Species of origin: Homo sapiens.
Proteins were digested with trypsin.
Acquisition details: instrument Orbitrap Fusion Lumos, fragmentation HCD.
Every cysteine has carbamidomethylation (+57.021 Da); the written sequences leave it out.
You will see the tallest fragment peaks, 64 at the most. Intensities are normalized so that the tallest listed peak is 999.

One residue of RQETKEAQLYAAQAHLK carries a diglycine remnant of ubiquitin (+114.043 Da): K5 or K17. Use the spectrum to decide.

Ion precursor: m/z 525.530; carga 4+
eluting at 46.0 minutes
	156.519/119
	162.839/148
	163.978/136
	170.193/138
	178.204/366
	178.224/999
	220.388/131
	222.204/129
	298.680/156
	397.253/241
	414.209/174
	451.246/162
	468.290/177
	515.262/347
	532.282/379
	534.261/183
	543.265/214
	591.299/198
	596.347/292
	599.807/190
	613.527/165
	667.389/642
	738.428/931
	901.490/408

K5 is the site: RQETK(+114.04)EAQLYAAQAHLK. K5 fits y(6) at 667.389, y(7) at 738.428 and y(8) at 901.490; the alternative, K17, fails to.

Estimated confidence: high
Fragment assignments:
397.253  y(3) +HLK
468.290  y(4) +A
596.347  y(5) +Q
298.680  y(5)++
667.389  y(6) +A
738.428  y(7) +A
901.490  y(8) +Y
451.246  y(8)++
414.209  b(3) +RQE
515.262  b(4) +T
543.265  b(8)++
599.807  b(9)++ +L
534.261  b(8)-H2O++
591.299  b(9)-NH3++